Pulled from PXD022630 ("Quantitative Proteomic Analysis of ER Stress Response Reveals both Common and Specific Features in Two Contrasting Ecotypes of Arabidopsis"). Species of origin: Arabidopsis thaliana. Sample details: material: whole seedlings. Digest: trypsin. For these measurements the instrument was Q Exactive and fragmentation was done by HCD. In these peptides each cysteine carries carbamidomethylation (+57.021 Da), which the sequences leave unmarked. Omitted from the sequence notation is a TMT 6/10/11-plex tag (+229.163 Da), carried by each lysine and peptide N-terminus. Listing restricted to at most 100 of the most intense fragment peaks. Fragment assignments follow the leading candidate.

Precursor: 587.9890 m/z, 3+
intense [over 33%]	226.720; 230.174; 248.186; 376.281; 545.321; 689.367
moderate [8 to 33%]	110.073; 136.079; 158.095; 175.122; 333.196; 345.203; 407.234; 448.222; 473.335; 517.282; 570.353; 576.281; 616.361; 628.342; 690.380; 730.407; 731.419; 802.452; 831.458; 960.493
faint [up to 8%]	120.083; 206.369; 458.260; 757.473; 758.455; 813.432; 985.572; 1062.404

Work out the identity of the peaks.
158.095 -> y1-NH3+; 175.122 -> y1+; 230.174 -> whole tag; 333.196 -> y3+; 448.222 -> y4+; 545.321 -> b3+; 576.281 -> y5+; 616.361 -> b4+; 689.367 -> y6+; 690.380 -> y6+ iso1; 730.407 -> b5+; 731.419 -> b5+ iso1; 802.452 -> y7+; 813.432 -> b6-H2O+; 831.458 -> b6+; 960.493 -> b7+

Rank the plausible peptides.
{"SLDANTEIIQDTGR": "very strong, 99%"}